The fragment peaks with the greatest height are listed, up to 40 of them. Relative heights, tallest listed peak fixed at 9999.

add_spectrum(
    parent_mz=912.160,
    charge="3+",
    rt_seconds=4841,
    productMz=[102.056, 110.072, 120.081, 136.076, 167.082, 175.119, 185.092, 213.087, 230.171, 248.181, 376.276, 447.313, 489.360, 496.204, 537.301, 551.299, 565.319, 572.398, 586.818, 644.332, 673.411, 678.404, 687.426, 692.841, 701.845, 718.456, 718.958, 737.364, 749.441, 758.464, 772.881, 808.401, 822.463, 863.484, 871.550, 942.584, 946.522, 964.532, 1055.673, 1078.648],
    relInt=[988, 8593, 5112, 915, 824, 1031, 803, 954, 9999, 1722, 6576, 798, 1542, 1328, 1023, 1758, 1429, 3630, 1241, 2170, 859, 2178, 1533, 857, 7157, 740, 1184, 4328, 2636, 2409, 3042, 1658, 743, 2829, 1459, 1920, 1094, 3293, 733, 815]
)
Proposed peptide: [TMT6plex]-TFSLANTHADDAAAIAIADM[Oxidation]LK[TMT6plex] [confident, 99%]
PTMs: a TMT 6/10/11-plex tag on the N-terminus, oxidation on M20 and a TMT 6/10/11-plex tag on K22
Theoretical neutral mass: 2733.4413 Da
Explained intensity: 85%
Bonds covered: 15 of 21
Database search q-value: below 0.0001
Protein match: Leiomodin-2 (Lmod2, Q3UHZ5)
Stretches of unproven order: T1-S3, I15-I17, A18-M20
Assigned peaks: 376.276 [y1]; 489.360 [y2]; 822.463 [y5]; 565.319 [b3]; 678.404 [b4]; 749.441 [b5]; 863.484 [b6]; 964.532 [b7]; 551.299 [b8^2]; 586.818 [b9^2]; 644.332 [b10^2]; 701.845 [b11^2]; 737.364 [b12^2]; 772.881 [b13^2]; 808.401 [b14^2]; 572.398 [y3-CH4SO]; 687.426 [y4-CH4SO]; 758.464 [y5-CH4SO]; 871.550 [y6-CH4SO]; 942.584 [y7-CH4SO]; 1055.673 [y8-CH4SO]; 946.522 [b7-H2O]; 692.841 [b11-H2O^2]; 110.072 [imm(H)]; 120.081 [imm(F)]; 230.171 [tag ion]

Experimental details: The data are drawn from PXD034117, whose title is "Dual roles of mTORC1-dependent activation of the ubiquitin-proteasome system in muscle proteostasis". This sample is of Mus musculus origin. Sample conditions: material: skeletal muscle. The protease here was trypsin. Data were collected on Q Exactive HF.